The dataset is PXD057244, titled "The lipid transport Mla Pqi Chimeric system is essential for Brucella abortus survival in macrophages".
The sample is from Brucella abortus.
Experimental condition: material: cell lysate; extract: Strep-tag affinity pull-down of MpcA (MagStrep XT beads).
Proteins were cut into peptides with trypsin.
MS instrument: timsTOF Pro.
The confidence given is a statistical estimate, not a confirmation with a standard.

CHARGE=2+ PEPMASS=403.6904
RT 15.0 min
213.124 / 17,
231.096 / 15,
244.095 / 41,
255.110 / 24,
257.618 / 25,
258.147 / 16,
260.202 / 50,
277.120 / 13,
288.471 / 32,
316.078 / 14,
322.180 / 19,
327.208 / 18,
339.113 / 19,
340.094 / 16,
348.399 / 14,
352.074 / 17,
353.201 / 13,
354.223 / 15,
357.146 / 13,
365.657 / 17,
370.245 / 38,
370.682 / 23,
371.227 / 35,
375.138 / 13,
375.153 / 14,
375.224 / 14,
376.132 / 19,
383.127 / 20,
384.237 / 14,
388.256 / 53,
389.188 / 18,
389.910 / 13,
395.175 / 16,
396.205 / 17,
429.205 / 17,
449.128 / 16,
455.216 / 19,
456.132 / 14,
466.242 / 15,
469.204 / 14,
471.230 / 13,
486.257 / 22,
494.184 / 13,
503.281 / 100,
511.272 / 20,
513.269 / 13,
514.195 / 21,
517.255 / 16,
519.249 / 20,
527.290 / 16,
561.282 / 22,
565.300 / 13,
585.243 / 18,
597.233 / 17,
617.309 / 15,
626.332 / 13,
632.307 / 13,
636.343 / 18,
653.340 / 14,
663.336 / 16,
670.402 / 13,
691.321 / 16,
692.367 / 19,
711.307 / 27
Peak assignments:
260.202 y2
388.256 y3
503.281 y4
370.245 y3-H2O
371.227 y3-NH3
486.257 y4-NH3
395.175 precursor-NH3^2
Candidates, best first:
1. DGMDQLK: 0.90
PTMs: none
Calculated mass: 805.3640 Da
Error: +2.8 ppm
Intensity explained: 24%
Bond coverage: 3 of 6
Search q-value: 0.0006
Source protein: Ribosome-recycling factor (frr, Q57CY0)
Protein positions: 135-141
Protein's organism: Brucella abortus
Neutral mass: 805.366 Da